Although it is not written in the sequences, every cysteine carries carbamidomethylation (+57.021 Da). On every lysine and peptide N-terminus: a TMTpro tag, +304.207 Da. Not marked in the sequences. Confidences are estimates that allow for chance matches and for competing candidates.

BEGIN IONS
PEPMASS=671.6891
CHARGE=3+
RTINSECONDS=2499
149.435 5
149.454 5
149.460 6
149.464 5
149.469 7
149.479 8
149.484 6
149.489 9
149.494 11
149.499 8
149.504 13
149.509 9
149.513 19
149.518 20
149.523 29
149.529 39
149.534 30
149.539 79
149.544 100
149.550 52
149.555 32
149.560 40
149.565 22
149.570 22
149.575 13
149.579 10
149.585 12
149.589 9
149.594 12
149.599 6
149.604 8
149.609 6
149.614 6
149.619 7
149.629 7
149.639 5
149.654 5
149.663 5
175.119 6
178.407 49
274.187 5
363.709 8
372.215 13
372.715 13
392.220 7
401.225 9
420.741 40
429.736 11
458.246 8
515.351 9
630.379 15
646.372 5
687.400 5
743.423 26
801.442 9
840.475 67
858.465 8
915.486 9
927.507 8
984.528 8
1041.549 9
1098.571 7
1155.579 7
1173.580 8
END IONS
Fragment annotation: y(1) at 175.119; y(2) at 274.187; y(5) at 646.372; y(6) at 743.423; y(6)²⁺ at 372.215; y(7) at 840.475; y(7)²⁺ at 420.741; y(8) at 927.507; y(9) at 984.528; y(10) at 1041.549; y(11) at 1098.571; b(2) at 515.351; b(3) at 630.379; b(4) at 687.400; b(6) at 801.442; b(7) at 858.465; b(8) at 915.486; b(12) at 1173.580
ID: PLDGGGGGGGGSPPCLVVR
Chance of being right: 99%
Close rivals: none
Modifications: only the fixed ones
Molecular formula: C79[13C]7H142N24[15N]2O27S
Calculated mass: 2012.0434 Da
Cleavages seen: 14 of 18
Protein: Ras and Rab interactor 3 (RIN3, Q8TB24)
Organism: Homo sapiens
Measured neutral mass: 2012.045 Da

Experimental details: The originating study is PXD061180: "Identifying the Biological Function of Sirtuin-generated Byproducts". The sample was prepared from Homo sapiens. Recorded for this sample: strain: HCT116; material: cell lysate; extract: soluble fraction after 48-58 °C heat gradient; multiplexed treatments: water control, O-acetyl-ADP-ribose, ADP-ribose, nicotinamide, NAD, AMP (1 mM each). The proteins underwent trypsin digestion. Spectra from Orbitrap Fusion Lumos, fragmentation method HCD.